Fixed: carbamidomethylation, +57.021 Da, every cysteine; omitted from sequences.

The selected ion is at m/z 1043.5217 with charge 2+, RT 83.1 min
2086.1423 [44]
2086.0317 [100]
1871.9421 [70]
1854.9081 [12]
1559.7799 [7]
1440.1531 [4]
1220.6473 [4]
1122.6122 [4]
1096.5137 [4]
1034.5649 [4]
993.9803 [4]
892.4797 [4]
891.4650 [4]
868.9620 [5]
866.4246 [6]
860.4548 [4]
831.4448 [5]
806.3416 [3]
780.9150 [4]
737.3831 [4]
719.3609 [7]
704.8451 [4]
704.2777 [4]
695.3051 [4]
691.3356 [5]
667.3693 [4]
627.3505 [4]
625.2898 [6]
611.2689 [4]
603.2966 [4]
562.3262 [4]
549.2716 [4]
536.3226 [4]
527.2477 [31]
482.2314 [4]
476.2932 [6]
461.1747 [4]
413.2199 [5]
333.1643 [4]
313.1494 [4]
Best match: VDPNTPIEETVQAMSDLVK (probable)
PTMs: none; Chemical formula: C89H148N22O33S; Calculated mass: 2085.0300 Da; Error: -0.5 ppm; Cleavages seen: 7 of 18; Source protein: Predicted oxidoreductase (SAMN05444388_10565, A0A1M5NMP8); Residues: 135-153; Observed mass: 2085.029 Da
Peak labels:
313.1494: int(PNT)
527.2477: b5
719.3609: b7-H2O
737.3831: b7
866.4246: b8
891.4650: y8
993.9803: y18²⁺
1096.5137: b10
1559.7799: y14
1854.9081: y17-NH3
1871.9421: y17
2086.0317: prec

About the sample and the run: Taxon: Flavobacterium johnsoniae. The sample: medium: CYE medium. The peptides come from proteins digested with trypsin. The data come from timsTOF Pro.